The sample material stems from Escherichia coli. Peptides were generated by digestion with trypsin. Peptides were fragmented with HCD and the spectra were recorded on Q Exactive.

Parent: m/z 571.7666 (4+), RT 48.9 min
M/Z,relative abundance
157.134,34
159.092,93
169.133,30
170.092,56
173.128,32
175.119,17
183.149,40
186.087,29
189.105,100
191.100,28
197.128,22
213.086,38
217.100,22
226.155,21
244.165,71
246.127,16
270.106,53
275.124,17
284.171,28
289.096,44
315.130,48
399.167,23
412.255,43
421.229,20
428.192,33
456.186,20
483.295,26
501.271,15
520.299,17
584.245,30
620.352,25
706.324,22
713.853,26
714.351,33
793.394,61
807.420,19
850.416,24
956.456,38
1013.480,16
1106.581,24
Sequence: [+57.0215]-AGEWTASIGPDWYGTDVHHK
Conf.: 40%
Also possible: nothing close
Observed mass: 2283.037 Da
Assigned peaks: 159.092 W immonium, 186.087 b2, 246.127 y6^3+, 270.106 int(GPD), 284.171 y2, 315.130 b3, 399.167 int(PDW), 421.229 y3, 456.186 int(GPDW), 520.299 y4, 584.245 b5-H2O, 706.324 y12^2+, 793.394 y7, 956.456 y8